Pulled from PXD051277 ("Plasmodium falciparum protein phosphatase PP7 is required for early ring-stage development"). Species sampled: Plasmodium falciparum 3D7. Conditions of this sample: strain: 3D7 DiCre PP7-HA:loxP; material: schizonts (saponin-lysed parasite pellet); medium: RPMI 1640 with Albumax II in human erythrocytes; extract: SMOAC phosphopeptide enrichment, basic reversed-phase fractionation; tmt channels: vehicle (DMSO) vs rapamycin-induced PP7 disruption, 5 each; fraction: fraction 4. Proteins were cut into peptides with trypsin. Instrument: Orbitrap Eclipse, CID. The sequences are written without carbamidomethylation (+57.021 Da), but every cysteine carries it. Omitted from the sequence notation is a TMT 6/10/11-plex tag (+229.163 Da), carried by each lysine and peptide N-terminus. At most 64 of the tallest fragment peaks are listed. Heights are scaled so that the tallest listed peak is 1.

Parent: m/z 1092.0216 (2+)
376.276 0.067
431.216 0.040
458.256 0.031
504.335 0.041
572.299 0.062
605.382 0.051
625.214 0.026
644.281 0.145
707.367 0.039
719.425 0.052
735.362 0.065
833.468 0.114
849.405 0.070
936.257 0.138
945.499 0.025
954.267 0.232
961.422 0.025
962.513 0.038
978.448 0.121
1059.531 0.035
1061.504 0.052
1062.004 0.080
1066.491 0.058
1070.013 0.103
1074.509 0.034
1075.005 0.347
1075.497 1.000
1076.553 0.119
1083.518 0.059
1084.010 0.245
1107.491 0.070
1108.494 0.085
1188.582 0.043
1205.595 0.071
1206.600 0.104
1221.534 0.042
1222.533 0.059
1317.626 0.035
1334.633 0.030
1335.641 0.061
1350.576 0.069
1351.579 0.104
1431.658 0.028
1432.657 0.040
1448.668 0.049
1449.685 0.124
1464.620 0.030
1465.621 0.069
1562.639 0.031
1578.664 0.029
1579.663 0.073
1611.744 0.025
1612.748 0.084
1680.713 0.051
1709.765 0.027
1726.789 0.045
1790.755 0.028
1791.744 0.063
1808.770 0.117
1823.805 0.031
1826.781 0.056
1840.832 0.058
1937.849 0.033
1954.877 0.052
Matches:
1) NNNYNEENENNTQK [99%]
Mods: only the fixed ones
Chemical formula: C83[13C]8H141N25[15N]2O35
Theoretical neutral mass: 2182.0292 Da
Error: -0.3 ppm
Matched intensity: 33%
Backbone bonds with an ion: 12 of 13
From protein: Uncharacterized protein (PF3D7_0822900, Q8IB63)
Protein's organism: Plasmodium falciparum
Neutral mass: 2182.029 Da
Order taken from the database: N1-N2
Peak assignments: 376.276 is y1; 504.335 is y2; 605.382 is y3; 719.425 is y4; 833.468 is y5; 962.513 is y6; 1076.553 is y7; 1205.595 is y8; 1334.633 is y9; 1611.744 is y11; 458.256 is b2; 572.299 is b3; 735.362 is b4; 849.405 is b5; 978.448 is b6; 1107.491 is b7; 1221.534 is b8; 1350.576 is b9; 1464.620 is b10; 1578.664 is b11; 1059.531 is y7-NH3; 1431.658 is y10-NH3; 961.422 is b6-NH3; 1790.755 is b13-NH3; 707.367 is a4; 1083.518 is parent-NH3++; 1108.494 is b7 13C; 1206.600 is y8 13C; 1222.533 is b8 13C; 1351.579 is b9 13C; 1432.657 is y10-NH3 13C